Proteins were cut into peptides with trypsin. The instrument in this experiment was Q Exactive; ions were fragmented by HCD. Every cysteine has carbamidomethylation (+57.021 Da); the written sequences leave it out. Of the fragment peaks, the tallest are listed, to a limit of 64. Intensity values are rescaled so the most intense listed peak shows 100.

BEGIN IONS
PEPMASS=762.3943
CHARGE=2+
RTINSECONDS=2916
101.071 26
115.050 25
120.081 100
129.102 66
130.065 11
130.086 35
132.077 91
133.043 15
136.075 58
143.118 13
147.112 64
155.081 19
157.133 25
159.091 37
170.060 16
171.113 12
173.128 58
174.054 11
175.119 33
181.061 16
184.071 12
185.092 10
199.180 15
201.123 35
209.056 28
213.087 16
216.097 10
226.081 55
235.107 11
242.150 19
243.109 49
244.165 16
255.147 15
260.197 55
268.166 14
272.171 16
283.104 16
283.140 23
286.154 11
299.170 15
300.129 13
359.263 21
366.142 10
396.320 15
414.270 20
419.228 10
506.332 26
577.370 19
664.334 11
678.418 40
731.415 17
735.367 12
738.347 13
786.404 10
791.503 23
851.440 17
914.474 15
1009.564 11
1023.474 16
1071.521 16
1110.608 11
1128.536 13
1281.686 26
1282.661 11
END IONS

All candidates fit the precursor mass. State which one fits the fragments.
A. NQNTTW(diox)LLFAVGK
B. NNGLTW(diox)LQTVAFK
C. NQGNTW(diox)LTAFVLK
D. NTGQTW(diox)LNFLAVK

C
b and y ion matches: 3 for A, 1 for B, 12 for C and 3 for D.

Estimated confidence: very likely, 90%
Annotation:
- 120.081: imm F
- 129.102: y1-H2O
- 147.112: y1
- 226.081: b2-NH3
- 260.197: y2
- 243.109: b2
- 678.418: y6
- 159.091: imm W
- 130.086: y1-NH3
- 101.071: imm Q
- 506.332: y4
- 1281.686: y11
- 791.503: y7
- 359.263: y3
- 577.370: y5
- 283.104: b3-NH3
- 300.129: b3
- 1009.564: y8
- 1110.608: y9
- 419.228: internal-TAFV